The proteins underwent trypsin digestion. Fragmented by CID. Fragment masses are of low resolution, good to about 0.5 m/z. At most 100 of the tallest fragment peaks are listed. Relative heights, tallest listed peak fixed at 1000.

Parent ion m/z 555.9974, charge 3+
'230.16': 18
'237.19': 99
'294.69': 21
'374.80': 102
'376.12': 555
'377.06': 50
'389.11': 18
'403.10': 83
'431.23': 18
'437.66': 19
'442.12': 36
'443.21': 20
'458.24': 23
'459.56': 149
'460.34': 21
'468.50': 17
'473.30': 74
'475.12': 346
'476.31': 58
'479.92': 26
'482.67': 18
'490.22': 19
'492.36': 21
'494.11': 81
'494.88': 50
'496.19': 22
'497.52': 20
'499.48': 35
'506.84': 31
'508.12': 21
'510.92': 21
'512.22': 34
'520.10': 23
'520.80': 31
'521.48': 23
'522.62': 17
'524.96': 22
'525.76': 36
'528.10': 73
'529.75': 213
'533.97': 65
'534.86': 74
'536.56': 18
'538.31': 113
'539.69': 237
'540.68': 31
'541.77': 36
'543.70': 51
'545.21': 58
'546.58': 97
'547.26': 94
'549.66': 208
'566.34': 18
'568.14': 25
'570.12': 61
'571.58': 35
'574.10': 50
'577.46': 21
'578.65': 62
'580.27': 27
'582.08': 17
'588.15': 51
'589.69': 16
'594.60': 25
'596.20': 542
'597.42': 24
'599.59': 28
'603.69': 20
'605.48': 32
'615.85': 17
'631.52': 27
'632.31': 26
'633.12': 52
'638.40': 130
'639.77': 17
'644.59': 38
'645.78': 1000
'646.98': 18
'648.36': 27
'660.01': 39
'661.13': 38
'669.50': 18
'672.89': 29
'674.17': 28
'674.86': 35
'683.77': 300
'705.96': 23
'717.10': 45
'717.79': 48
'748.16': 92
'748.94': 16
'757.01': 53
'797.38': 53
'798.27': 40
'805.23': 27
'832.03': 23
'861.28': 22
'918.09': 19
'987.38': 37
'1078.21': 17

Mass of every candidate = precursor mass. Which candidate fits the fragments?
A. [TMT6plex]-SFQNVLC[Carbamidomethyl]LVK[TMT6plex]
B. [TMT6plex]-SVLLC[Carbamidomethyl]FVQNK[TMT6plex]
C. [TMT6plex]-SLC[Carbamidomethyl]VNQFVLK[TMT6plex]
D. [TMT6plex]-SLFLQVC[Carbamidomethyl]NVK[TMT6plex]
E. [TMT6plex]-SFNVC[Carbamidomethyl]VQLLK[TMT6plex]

Chosen: A ([TMT6plex]-SFQNVLC[Carbamidomethyl]LVK[TMT6plex]).

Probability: 99%
Fragment annotation:
mz,ion
374.80,y4 2+
376.12,y1
377.06,y1 13C
403.10,b5 2+
459.56,b6 2+
475.12,y2
476.31,y2 13C
538.31,y7 2+
539.69,b7 2+
596.20,b8 2+
645.78,b9 2+
748.16,y4
805.23,b5
861.28,y5